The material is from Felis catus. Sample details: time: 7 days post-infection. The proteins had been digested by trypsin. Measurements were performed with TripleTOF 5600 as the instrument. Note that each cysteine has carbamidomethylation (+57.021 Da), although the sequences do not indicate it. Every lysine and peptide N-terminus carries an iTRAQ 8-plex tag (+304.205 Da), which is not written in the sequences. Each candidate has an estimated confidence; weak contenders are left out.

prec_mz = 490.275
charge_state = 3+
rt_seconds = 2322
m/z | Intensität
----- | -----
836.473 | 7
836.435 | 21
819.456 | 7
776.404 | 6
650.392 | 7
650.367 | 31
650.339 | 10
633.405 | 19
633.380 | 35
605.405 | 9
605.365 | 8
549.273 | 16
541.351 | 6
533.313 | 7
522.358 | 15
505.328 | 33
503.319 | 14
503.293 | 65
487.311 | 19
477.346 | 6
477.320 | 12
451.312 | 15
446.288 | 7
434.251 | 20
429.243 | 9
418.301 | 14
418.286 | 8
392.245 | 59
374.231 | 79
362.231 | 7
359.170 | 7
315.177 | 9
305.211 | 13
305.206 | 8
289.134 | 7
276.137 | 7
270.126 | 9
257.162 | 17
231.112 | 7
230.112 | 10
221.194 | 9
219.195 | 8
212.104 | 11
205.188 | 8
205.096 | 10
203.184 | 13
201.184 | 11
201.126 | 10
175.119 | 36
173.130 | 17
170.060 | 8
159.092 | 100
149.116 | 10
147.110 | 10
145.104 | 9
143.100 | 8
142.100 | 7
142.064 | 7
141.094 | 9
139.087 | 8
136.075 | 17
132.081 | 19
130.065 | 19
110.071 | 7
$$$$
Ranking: {"SLQWFGATVR": "99%"}
PTMs: only the fixed ones; Chemical formula: C61[13C]7H105N18[15N]O17; Explained intensity: 46%; Bonds covered: 6 of 9; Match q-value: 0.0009; Source protein: Integrin subunit alpha 5 (SLC45A1, A0ABI7ZWH9); Protein positions: 191-200; Taxon: Felis catus; Precursor neutral mass: 1467.803 Da; Order not shown by the fragments: G6-V9
Identified fragments:
m/z 159.092: imm. W
m/z 175.119: y1
m/z 205.096: FG internal
m/z 212.104: GAT-H2O internal
m/z 230.112: GAT internal
m/z 257.162: y2-NH3
m/z 305.211: tag ion
m/z 392.245: b1
m/z 429.243: y4-NH3
m/z 487.311: b2-H2O
m/z 503.293: y5
m/z 505.328: b2
m/z 633.380: b3
m/z 650.367: y6
m/z 819.456: b4
m/z 836.435: y7